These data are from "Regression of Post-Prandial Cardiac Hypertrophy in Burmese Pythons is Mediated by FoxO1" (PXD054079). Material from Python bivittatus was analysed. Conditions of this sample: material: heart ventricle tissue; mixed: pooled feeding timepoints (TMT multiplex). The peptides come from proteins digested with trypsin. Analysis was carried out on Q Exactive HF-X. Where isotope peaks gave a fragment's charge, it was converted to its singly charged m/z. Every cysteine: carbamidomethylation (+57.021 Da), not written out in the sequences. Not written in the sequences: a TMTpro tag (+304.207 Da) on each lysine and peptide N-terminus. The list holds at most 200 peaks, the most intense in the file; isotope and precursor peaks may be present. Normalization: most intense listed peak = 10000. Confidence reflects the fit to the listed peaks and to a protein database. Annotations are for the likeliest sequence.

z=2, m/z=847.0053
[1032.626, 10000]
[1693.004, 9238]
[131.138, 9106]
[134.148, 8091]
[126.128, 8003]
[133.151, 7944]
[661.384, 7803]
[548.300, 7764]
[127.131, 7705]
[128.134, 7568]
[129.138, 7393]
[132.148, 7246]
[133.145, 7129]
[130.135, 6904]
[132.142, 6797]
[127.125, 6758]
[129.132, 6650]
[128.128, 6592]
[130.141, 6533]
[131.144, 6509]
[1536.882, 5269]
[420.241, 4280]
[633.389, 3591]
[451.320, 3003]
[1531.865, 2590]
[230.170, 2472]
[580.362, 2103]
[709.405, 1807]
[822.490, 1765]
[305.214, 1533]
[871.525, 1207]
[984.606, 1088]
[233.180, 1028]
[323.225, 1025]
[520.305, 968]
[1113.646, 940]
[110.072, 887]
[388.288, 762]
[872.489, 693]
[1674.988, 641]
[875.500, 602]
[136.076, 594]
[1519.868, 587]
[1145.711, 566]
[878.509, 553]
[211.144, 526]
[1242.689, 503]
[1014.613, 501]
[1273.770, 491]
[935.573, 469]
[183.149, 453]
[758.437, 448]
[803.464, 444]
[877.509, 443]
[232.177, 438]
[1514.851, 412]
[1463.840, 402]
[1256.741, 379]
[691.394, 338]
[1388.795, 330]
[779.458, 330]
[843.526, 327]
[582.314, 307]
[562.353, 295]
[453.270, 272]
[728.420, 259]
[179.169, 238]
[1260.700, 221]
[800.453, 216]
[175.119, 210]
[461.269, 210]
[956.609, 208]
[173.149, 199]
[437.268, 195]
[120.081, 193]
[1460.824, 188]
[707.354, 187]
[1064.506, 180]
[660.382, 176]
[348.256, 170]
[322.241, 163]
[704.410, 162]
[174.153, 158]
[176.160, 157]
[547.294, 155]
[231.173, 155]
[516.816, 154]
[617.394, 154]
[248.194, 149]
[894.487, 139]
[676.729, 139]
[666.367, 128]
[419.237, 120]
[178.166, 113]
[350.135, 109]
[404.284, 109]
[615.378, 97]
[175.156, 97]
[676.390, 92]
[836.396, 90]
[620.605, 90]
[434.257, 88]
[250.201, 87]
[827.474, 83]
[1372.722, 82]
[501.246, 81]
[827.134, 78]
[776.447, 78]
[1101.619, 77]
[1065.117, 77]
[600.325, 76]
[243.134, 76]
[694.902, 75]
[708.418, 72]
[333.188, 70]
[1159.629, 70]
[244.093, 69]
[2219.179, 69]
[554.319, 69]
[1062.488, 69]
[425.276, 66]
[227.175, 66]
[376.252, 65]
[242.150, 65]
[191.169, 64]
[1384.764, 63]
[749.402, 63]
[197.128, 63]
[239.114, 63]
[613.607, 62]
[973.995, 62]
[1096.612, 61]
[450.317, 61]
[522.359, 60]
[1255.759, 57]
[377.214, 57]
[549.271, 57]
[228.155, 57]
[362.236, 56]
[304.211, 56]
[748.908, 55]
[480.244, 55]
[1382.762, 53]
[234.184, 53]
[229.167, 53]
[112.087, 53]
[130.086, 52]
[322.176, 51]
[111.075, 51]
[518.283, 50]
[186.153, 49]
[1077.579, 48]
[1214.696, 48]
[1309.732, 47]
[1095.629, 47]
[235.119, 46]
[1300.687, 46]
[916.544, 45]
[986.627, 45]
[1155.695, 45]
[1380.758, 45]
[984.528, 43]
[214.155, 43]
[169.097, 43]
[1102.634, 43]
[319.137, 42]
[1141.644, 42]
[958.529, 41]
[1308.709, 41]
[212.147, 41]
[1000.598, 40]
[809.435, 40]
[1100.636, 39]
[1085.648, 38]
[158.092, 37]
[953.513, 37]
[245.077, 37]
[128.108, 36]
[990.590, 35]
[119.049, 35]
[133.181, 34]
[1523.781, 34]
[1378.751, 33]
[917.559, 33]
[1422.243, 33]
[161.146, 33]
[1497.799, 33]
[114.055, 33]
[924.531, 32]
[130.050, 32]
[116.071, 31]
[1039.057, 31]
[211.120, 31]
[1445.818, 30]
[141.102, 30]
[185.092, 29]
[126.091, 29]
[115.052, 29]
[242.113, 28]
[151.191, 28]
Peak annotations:
126.13: reporter
127.13: reporter
127.13: reporter
128.13: reporter
128.13: reporter
129.13: reporter
129.14: reporter
130.14: reporter
130.14: reporter
131.14: reporter
131.14: reporter
132.14: reporter
132.15: reporter
133.15: reporter
133.15: reporter
134.15: reporter
183.15: IP-CO internal
211.14: IP internal
212.15: IP internal isotope
214.16: QI-CO internal
227.18: LL internal
242.15: QI internal
243.13: LE internal
305.21: tag ion
420.24: b1
451.32: y1
453.27: PLLE internal
516.82: y6^2
520.31: a2
548.30: b2
562.35: y2-H2O
580.36: y2
582.31: PLLEE internal
633.39: a3
661.38: b3
691.39: y3-H2O
709.41: y3
758.44: b4
822.49: y4
843.53: a5
871.53: b5
917.56: y5-H2O
935.57: y5
956.61: a6
984.61: b6
1014.61: y6-H2O
1032.63: y6
1085.65: a7
1095.63: b7-H2O
1096.61: b7-NH3
1113.65: b7
1145.71: y7
1214.70: a8
1242.69: b8
1255.76: y8-H2O
1256.74: y8-NH3
1273.77: y8
1693.00: prec
Best candidate: DQIPLLEEK
P(correct): 99%
Molecular formula: C64[13C]14H131N13[15N]4O23
Monoisotopic mass: 1691.9955 Da
Error: +0.3 ppm
Protein match: Methylmalonic aciduria type A protein, mitochondrial isoform X1 (MMAA, A0A9F2R6S9)
Measured neutral mass: 1691.996 Da